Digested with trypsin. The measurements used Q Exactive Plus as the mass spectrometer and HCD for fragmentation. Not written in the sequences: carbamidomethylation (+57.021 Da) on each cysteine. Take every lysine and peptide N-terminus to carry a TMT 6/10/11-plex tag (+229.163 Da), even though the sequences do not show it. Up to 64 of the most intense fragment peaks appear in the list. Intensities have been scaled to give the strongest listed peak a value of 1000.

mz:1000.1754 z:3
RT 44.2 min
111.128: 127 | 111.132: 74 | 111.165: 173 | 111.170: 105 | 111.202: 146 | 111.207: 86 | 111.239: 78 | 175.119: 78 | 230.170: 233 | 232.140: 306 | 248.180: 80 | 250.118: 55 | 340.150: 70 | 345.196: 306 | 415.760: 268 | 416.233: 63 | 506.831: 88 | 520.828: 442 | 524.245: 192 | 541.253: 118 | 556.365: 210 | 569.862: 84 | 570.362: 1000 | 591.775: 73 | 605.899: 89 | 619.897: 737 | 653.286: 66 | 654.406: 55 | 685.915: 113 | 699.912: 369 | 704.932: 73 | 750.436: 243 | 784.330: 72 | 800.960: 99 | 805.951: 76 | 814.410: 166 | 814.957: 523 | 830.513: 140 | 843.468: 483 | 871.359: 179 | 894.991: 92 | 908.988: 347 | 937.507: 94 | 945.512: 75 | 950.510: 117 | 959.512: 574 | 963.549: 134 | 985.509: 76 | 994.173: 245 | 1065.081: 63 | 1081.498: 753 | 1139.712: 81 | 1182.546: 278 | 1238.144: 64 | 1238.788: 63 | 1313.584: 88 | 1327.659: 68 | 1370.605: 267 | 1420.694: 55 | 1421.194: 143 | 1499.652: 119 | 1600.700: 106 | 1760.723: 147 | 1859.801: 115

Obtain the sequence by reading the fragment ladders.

Given a precursor m/z of 1000.1754 and a charge of 3+, the neutral mass equals 2997.504 Da.

The y ladder begins at 19.018 (water plus a proton) and is read from the C-terminus:
y1 175.119: +156.101 = R
y2 232.140: +57.021 = G
y4 524.245: +292.105 = a gap (could be E + Y, in either order)
y5 653.286: +129.041 = E
y6 784.330: +131.044 = M
y7 871.359: +87.029 = S
y9 1081.498: +210.139 = a gap (could be L/I + P, in either order)
y10 1182.546: +101.048 = T
y11 1313.584: +131.038 = M
y12 1370.605: +57.021 = G
y13 1499.652: +129.047 = E
y14 1600.700: +101.048 = T
y15 1760.723: +160.023 = C(+57.02)
y16 1859.801: +99.078 = V
The gap from the last y ion to the whole peptide (MH+) is 1138.71, which corresponds to a gap (residues unknown)

Take a proton (1.007) as the start and read the b series from the N-terminus:
b1 345.196: +344.189 = D with the terminal +229.16
b2 416.233: +71.037 = A
b4 830.513: +414.280 = a gap (could be G + K(+229.16), in either order)
b? 1139.712: +309.199 = a gap (residues unknown)
b? 1238.788: +99.076 = V

So far the sequence reads DA[414.280][309.199]VCTEGMT[210.139]SME[292.105]GR, with masses in place of the unread parts.

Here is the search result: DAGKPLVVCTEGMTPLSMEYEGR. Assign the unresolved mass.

GK(+229.16) weighs 414.279, for the gap of 414.280.
PLV weighs 309.205, for the gap of 309.199.
PL weighs 210.137, for the gap of 210.139.
YE weighs 292.106, for the gap of 292.105.
Whole peptide: calculated 2997.502 Da, measured 2997.504.

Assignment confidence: high
Peak identities: b7(2+) 570.362, y9 1081.498, b8(2+) 619.897, b14(2+) 959.512, b11(2+) 814.957, b12(2+) 843.468, b6(2+) 520.828, b9(2+) 699.912, b13(2+) 908.988, b1 345.196, y2 232.140, y10 1182.546, b4(2+) 415.760, y12 1370.605, precursor-H2O(3+) 994.173, b10(2+) 750.436, tag ion 230.170, y4 524.245, y7 871.359, y15 1760.723, b4 830.513, y13 1499.652, y9(2+) 541.253, b14-H2O(2+) 950.510, y16 1859.801, y14 1600.700, y11 1313.584, b7 1139.712, y1 175.119, b11-H2O(2+) 805.951, y10(2+) 591.775, y6 784.330, y22(2+) 1327.659, y5 653.286, b19(2+) 1238.144, b2 416.233, b8 1238.788